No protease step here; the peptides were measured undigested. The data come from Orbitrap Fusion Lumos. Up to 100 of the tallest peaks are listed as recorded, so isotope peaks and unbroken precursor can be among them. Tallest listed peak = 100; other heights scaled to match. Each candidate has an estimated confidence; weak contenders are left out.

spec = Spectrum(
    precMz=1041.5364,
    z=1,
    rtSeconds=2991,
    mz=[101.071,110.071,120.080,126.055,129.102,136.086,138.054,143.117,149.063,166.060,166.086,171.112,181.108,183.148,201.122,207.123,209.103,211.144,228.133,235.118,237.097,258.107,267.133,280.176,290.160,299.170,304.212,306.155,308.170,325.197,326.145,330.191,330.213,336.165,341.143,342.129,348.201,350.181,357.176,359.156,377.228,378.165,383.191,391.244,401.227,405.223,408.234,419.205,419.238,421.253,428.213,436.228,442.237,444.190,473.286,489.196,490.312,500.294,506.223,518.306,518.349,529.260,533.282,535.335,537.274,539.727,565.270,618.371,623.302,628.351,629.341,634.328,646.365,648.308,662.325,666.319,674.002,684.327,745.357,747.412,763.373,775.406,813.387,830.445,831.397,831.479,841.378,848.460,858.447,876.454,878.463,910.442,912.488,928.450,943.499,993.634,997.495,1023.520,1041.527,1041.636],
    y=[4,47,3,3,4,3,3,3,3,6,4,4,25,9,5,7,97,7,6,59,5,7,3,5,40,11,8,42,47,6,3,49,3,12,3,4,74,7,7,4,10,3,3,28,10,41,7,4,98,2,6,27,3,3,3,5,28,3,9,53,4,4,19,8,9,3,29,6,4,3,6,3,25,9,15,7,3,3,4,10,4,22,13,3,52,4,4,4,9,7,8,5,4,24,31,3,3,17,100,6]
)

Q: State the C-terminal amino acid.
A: Phenylalanine, symbol F.

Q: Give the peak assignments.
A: Q immonium (101.071), H immonium (110.071), F immonium (120.080), y1 (166.086), a2 (183.148), b2 (211.144), y2 (267.133), internal-AVQ (299.170), internal-PHA (306.155), internal-HAV (308.170), internal-QET-H2O (341.143), b3 (348.201), internal-VQE (357.176), internal-QET (359.156), y3-H2O (378.165), a4 (391.244), b4-H2O (401.227), internal-PHAV (405.223), b4 (419.238), internal-AVQE (428.213), internal-HAVQ (436.228), a5 (490.312), b5-H2O (500.294), y4-H2O (506.223), b5 (518.306), internal-PHAVQ (533.282), a6 (618.371), y5 (623.302), b6-H2O (628.351), b6-NH3 (629.341), b6 (646.365), internal-PHAVQE (662.325), a7 (747.412), b7 (775.406), y7-H2O (813.387), y7 (831.397), a8 (848.460), b8-H2O (858.447), b8 (876.454), y8-H2O (910.442), y8 (928.450), precursor-H2O (1023.520), precursor (1041.527)

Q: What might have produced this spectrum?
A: LPHAVQETF
Assignment confidence: 99%
Also possible: none found

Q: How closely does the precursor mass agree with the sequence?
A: We calculate m/z 1041.5364, so the error is 0.0 ppm.